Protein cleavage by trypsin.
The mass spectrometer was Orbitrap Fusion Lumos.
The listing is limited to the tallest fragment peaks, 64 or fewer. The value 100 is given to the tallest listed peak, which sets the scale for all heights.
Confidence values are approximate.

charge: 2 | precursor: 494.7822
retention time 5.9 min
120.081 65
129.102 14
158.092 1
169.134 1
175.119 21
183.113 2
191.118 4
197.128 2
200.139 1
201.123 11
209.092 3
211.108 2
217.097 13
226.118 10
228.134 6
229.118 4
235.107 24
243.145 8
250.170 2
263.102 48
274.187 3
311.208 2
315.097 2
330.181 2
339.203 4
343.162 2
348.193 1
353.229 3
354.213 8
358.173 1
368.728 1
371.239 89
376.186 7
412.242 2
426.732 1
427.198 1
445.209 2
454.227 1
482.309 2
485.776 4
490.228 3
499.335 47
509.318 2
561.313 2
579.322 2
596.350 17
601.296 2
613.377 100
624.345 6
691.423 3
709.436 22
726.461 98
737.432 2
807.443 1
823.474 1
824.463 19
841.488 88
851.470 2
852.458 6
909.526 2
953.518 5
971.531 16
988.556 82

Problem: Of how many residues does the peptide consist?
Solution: Number of residues: 8.

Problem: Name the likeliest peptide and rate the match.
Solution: FDLNKPVR (99%)

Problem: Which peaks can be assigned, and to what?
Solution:
613.377: y5
726.461: y6
371.239: y3
841.488: y7
988.556: precursor
120.081: F immonium
263.102: b2
499.335: y4
235.107: a2
709.436: y6-NH3
175.119: y1
824.463: y7-NH3
596.350: y5-NH3
201.123: int. DL-CO
354.213: y3-NH3
243.145: int. NK
376.186: b3
228.134: int. LN
229.118: int. DL
485.776: precursor-H2O++
490.228: b4
353.229: y3-H2O
274.187: y2
197.128: int. PV
482.309: y4-NH3
250.170: y4++
343.162: int. DLN
412.242: y7-H2O++
601.296: b5-NH3
169.134: int. PV-CO
200.139: int. LN-CO
158.092: y1-NH3
348.193: a3
823.474: y7-H2O
358.173: b3-H2O

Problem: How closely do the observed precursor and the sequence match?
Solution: Error -0.3 ppm vs. calculated m/z 494.7824.

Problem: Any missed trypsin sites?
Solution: Count: 0.

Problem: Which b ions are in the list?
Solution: b2, b3 and b4.